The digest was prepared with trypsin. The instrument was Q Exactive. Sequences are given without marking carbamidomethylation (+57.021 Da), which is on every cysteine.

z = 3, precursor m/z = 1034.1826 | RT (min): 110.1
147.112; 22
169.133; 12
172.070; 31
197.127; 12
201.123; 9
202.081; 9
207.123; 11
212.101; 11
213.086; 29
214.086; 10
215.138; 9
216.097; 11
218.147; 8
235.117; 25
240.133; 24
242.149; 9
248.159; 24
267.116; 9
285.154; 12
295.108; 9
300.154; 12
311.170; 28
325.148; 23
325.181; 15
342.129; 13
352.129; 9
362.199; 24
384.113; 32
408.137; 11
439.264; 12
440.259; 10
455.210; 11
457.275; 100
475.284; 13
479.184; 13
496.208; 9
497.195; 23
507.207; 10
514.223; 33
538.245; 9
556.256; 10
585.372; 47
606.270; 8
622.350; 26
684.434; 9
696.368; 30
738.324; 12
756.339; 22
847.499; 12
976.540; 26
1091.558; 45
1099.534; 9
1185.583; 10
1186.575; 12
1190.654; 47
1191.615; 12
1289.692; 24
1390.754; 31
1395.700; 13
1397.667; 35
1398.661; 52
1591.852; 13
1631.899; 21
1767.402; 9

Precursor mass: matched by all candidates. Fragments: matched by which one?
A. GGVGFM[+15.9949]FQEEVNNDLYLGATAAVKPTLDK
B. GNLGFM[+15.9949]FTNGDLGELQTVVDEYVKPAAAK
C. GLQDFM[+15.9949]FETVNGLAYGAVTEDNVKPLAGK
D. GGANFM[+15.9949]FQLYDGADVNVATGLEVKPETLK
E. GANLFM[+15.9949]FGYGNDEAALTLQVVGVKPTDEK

B (GNLGFM[+15.9949]FTNGDLGELQTVVDEYVKPAAAK).

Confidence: 99%
Peak identities: 147.112 y1 | 218.147 y2 | 457.275 y5 | 585.372 y6 | 684.434 y7 | 847.499 y8 | 976.540 y9 | 1091.558 y10 | 1190.654 y11 | 1289.692 y12 | 1390.754 y13 | 1631.899 y15 | 172.070 b2 | 285.154 b3 | 201.123 y2-NH3 | 325.148 b4-NH3 | 1397.667 b26-H2O++ | 216.097 int. TN | 240.133 int. PAA | 242.149 int. LQ | 267.116 int. FM[+15.9949]-CO | 295.108 int. FM[+15.9949] | 300.154 int. LGE | 311.170 int. PAAA | 352.129 int. GFM[+15.9949] | 408.137 int. DEY | 507.207 int. VDEY